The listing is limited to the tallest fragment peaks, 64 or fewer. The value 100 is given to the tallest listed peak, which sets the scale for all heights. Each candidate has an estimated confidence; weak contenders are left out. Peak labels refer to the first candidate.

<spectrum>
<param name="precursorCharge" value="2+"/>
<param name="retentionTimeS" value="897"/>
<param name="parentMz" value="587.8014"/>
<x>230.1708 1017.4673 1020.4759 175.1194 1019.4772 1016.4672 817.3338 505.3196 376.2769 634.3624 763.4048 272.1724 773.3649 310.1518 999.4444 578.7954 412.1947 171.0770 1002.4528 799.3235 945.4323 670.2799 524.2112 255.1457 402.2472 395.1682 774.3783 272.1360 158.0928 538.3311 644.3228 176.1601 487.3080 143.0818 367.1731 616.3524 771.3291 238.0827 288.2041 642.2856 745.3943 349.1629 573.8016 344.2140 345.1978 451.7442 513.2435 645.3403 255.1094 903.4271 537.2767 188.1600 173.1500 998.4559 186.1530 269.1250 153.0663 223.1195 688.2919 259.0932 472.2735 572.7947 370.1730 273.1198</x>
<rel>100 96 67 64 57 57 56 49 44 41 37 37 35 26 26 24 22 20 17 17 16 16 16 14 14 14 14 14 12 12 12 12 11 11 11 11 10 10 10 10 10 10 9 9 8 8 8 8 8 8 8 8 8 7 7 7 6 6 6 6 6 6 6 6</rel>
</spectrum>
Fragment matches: y1-NH3 = 158.0928; y1 = 175.1194; cleaved tag = 230.1708; y2-NH3 = 255.1457; y2 = 272.1724; b1 = 345.1978; prec-H2O++ = 578.7954; b4 = 645.3403; b5 = 774.3783; b6 = 903.4271
Sequence: (tmt)-DQATEEPR
Estimated confidence: 0.90
Theoretical neutral mass: 1173.5829 Da | Precursor error: +4.6 ppm | Share of listed intensity explained: 22% | Bond coverage: 5 of 7 | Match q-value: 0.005 | Protein match: FAT atypical cadherin 1 (Fat1, A0A1L1SQU7) | Residues: 900-907 | Observed mass: 1173.588 Da

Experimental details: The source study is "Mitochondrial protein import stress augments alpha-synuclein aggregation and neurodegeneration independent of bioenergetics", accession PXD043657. The material is from Mus musculus. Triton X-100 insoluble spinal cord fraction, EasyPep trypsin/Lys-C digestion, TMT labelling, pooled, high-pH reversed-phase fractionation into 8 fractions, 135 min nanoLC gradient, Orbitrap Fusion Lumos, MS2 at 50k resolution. Sample details: material: spinal cord, Triton X-100 insoluble fraction; extract: 0.5% Triton X-100 insoluble fraction. The protease here was trypsin. The experiment used Orbitrap Fusion Lumos as its mass spectrometer.